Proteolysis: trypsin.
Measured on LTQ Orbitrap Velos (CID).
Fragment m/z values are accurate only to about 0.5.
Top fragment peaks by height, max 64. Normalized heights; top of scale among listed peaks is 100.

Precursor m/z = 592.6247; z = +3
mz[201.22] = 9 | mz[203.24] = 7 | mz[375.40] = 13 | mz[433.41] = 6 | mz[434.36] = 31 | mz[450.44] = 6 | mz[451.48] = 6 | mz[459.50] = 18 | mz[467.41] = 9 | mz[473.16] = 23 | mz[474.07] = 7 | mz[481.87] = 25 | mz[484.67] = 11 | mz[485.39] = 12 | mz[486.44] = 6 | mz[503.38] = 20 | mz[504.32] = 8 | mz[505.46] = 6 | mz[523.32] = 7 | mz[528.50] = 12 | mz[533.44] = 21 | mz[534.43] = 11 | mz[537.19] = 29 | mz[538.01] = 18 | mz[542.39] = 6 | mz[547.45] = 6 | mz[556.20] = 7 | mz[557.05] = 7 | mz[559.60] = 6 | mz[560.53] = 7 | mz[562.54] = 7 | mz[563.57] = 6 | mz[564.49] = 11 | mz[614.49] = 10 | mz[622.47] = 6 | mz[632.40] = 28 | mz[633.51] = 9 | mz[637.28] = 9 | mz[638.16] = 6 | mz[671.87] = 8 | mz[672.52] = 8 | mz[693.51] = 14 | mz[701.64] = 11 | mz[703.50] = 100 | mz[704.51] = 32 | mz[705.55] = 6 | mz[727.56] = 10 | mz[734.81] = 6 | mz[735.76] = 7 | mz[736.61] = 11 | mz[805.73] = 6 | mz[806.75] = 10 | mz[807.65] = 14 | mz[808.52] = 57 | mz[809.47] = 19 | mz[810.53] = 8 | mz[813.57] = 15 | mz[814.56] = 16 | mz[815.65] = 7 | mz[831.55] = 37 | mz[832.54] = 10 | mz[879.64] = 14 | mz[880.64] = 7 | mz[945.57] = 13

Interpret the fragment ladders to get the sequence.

A neutral mass of 1774.852 Da follows from the precursor at m/z 592.6247 with charge 3+.

Series: y; read from: C-terminus; start: water plus a proton (19.018):
y? 375.40: +356.38 = an unread stretch
y? 503.38: +127.98 = Q
y? 632.40: +129.02 = E
y? 703.50: +71.10 = A
y? 831.55: +128.05 = Q
Subtract the last y ion from the whole peptide (MH+): 944.31 = an unread stretch

b fragments, read from the N-terminus, starting with one proton (1.007):
b1 434.36: +433.35 = E with the terminal +304.21
b2 533.44: +99.08 = V
b3 693.51: +160.07 = C(+57.02)
b4 808.52: +115.01 = D
b5 945.57: +137.05 = H

These steps get as far as (itraq8)-EVC(cam)DHQAEQ<gap 356.38>, leaving the gaps open.

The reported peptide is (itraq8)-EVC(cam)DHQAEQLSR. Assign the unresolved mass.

356.38 Da is LSR, whose residues add up to 356.217.
The whole peptide comes to 1774.858 Da, against 1774.852 measured.

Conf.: very high, 99%
Fragment ions: {"y3+": 375.40, "y4+": 503.38, "y5+": 632.40, "y6+": 703.50, "y7+": 831.55, "y9++": 542.39, "y10++": 622.47, "y11++": 671.87, "b1+": 434.36, "b2+": 533.44, "b3+": 693.51, "b4+": 808.52, "b5+": 945.57, "b8++": 637.28, "b9++": 701.64, "y7-H2O+": 813.57, "y7-NH3+": 814.56, "b6-H2O++": 528.50, "y4+ iso1": 504.32, "y5+ iso1": 633.51, "y6+ iso1": 704.51, "b4+ iso1": 809.47, "y7-NH3+ iso1": 815.65, "y7+ iso1": 832.54}